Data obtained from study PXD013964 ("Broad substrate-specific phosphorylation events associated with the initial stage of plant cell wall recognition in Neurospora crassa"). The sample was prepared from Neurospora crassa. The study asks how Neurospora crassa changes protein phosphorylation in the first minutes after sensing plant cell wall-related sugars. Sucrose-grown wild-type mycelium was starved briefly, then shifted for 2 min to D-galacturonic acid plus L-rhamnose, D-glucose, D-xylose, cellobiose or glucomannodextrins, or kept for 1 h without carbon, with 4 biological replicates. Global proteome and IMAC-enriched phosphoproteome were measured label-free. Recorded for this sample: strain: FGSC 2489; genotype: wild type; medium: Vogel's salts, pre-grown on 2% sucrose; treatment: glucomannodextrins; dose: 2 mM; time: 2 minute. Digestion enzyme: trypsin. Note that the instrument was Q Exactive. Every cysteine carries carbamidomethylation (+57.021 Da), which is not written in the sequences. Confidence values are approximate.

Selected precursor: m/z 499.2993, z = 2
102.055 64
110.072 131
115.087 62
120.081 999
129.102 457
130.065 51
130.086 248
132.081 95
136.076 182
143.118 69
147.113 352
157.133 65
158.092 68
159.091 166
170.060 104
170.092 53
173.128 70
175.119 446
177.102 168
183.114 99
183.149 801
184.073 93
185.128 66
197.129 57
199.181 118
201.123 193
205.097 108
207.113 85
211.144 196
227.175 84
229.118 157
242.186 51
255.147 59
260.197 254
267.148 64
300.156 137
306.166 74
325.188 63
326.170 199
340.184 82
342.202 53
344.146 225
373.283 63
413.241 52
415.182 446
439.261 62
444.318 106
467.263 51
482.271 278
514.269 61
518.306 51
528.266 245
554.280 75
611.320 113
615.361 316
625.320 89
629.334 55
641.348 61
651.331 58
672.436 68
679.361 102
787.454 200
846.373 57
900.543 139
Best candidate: PLDLDAILK
Estimated probability: 0.99
Runners-up: none close
Elemental formula: C46H80N10O14; Theoretical neutral mass: 996.5855 Da; Error: -1.5 ppm; Bonds covered: 8 of 8; Neutral mass: 996.584 Da; Order not shown by the fragments: none
Annotation:
147.113,y1 +K
260.197,y2 +L
373.283,y3 +I
444.318,y4 +A
672.436,y6 +LD
787.454,y7 +D
900.543,y8 +L
211.144,b2 +PL
326.170,b3 +D
439.261,b4 +L
554.280,b5 +D
625.320,b6 +A
129.102,y1-H2O
130.086,y1-NH3
242.186,y2-H2O
183.149,a2
300.156,internal-LDA
342.202,internal-LDL
344.146,internal-DLD
413.241,internal-LDAI
415.182,internal-DLDA